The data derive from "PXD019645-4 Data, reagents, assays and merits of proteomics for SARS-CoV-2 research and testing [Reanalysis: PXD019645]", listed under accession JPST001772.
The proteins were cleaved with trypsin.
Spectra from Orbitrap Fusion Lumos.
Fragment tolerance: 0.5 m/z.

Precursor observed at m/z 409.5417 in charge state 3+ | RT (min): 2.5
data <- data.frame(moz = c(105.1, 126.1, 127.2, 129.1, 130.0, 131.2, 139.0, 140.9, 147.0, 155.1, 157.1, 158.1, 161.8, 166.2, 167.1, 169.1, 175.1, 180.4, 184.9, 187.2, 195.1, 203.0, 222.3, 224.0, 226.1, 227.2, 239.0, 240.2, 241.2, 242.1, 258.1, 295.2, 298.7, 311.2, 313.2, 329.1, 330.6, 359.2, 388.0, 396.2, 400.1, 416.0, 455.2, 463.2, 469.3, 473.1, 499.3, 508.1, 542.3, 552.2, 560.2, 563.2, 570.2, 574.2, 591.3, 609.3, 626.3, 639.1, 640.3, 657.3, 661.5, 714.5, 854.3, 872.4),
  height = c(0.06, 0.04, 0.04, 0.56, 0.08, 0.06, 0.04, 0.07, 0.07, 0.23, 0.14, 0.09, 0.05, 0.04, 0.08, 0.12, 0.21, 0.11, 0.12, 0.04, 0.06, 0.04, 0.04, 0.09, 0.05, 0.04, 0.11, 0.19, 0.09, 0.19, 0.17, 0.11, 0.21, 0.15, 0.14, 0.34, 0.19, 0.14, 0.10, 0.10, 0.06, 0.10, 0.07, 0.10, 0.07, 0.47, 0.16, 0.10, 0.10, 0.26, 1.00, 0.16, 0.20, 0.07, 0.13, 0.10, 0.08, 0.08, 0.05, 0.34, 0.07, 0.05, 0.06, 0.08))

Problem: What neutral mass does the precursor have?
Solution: The m/z less the proton mass (1.00728), all multiplied by 3, is 1225.603 Da.

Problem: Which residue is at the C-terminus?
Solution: That is arginine (R).

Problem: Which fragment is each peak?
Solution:
  157.1 y1-H2O
  175.1 y1
  240.2 b2-H2O
  258.1 b2
  329.1 y7²⁺
  359.2 y3
  455.2 y5-H2O
  473.1 y5
  499.3 b5
  542.3 y6-H2O or a6
  552.2 b6-H2O
  560.2 y6
  570.2 b6
  657.3 y7
  872.4 y10

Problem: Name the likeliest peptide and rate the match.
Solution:
1. EKPGSAPSGGPSR | 99%